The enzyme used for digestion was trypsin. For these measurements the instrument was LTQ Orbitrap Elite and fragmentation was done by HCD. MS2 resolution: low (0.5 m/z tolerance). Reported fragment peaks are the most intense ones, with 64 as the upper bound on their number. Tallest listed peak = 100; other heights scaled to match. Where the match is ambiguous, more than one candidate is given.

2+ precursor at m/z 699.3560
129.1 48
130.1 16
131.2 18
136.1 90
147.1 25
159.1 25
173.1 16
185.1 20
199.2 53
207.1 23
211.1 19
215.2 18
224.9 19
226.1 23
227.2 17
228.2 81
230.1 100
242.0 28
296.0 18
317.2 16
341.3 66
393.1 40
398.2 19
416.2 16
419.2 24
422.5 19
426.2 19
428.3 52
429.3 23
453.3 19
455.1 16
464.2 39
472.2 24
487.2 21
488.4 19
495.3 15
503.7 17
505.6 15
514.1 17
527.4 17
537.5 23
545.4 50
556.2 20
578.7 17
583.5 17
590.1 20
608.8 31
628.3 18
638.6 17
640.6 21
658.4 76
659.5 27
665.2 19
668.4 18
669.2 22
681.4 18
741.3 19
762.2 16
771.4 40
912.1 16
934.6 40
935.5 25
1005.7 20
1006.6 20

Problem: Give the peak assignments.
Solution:
147.1 y(1) +K
545.4 y(5)
658.4 y(6) +L
771.4 y(7) +I
934.6 y(8) +Y
1005.7 y(9) +A
230.1 b(2) +DN
393.1 b(3) +Y
464.2 b(4) +A
129.1 y(1)-H2O
136.1 imm. Y
659.5 y(6) iso1
935.5 y(8) iso1

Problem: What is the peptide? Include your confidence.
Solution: DNYAYILGNNLK
Confidence in the match: confident

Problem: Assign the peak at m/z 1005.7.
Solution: The m/z 1005.7 peak is y(9), meaning the last 9 residues (AYILGNNLK), charge 1+.

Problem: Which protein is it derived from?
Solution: SEC-C motif domain protein (Ccel_2572, B8I6Q8, Ruminiclostridium cellulolyticum), residues 33 to 44.

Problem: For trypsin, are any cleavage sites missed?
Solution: None.

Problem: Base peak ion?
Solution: You are looking at b(2) at m/z 230.1, which corresponds to the first 2 residues (DN), charge 1+.